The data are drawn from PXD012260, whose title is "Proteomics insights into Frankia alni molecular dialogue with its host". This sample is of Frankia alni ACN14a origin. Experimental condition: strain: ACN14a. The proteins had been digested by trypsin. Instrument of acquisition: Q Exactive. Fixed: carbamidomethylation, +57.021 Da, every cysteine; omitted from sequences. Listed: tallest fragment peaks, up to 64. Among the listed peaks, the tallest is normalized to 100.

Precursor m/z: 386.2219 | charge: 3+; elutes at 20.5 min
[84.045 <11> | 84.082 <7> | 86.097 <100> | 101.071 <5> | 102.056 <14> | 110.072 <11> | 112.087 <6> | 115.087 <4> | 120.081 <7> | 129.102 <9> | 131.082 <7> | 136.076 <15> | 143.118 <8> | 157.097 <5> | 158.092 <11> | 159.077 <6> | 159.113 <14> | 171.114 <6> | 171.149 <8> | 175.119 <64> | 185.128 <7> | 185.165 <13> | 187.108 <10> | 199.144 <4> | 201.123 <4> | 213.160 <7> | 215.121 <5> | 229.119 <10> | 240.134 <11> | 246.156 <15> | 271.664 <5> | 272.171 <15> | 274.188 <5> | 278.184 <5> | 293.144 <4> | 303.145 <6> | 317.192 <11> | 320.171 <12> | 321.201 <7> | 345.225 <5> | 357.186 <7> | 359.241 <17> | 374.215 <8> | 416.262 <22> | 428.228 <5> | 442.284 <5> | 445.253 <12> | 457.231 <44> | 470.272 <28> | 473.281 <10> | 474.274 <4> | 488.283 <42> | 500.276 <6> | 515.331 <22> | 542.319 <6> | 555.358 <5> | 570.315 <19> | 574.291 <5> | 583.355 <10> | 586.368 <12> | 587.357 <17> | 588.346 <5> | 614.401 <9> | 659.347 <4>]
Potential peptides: {"YRHLVEIAR": "90%"}
Chemical formula: C52H85N17O13
Mass error: -6.4 ppm
Matched intensity: 59%
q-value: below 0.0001
Protein match: Metallo-phosphos-hydrolase (FRAAL2313, Q0RNC7)
Protein positions: 91-99
Taxon: Frankia alni
Precursor neutral mass: 1155.644 Da
Stretches of unproven order: Y1-R2
Assigned peaks: 84.045 E-H2O immonium, 86.097 L/I immonium, 102.056 E immonium, 110.072 H immonium, 112.087 R-NH3 immonium, 136.076 Y immonium, 158.092 y1-NH3, 175.119 y1, 185.128 int(IA), 185.165 int(LV-CO), 213.160 int(LV), 229.119 b3++, 246.156 y2, 303.145 b2-NH3, 320.171 b2, 359.241 y3, 457.231 b3, 470.272 y4-H2O, 488.283 y4, 542.319 a4, 570.315 b4, 587.357 y5
Probable co-eluting peptide: GTVVAAVR (2+, m/z 386.74): 159.077 b2, 274.188 y2, 345.225 y3, 416.262 y4, 515.331 y5, 614.401 y6